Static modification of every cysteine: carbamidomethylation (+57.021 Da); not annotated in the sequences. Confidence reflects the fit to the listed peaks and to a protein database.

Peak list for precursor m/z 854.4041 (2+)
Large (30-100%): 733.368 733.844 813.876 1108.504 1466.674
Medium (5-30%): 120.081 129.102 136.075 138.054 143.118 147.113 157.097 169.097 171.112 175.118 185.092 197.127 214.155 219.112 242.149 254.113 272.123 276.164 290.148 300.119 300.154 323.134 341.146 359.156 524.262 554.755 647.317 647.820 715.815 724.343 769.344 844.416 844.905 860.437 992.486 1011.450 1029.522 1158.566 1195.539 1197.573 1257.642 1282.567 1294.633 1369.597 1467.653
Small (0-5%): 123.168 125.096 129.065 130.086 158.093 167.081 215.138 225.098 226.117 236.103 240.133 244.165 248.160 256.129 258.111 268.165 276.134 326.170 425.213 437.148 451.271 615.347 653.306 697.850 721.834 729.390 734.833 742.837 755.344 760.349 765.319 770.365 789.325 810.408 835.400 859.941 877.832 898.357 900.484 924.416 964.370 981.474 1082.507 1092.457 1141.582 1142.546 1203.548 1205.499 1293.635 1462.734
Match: VAAPSSSPSAEAEYWR
Reliability: confident
Formula: C75H110N20O26
Monoisotopic mass: 1706.7900 Da
Precursor error: +2.1 ppm
Bond coverage: 12 of 15
Observed mass: 1706.794 Da
Peaks accounted for:
- 1108.504: y9
- 1195.539: y10
- 171.112: b2
- 175.118: y1
- 1369.597: y12
- 1282.567: y11
- 724.343: y5
- 242.149: b3
- 254.113: int. PSS-H2O
- 1011.450: y8
- 359.156: int. PSSS
- 524.262: y3
- 554.755: y9^2
- 769.344: y14^2
- 272.123: int. PSS
- 136.075: immonium Y
- 143.118: a2
- 214.155: a3
- 158.093: y1-NH3
- 924.416: y7
- 760.349: y14-H2O^2
- 256.129: int. APS
- 240.133: int. AAP
- 653.306: y4

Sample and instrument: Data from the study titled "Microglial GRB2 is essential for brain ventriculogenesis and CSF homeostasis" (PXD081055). The sample derives from Mus musculus. The sample: material: whole brain; genotype: wild type (Grb2 fl/fl control). Proteins were proteolysed with trypsin. Fragmentation: HCD; instrument: Q Exactive Plus.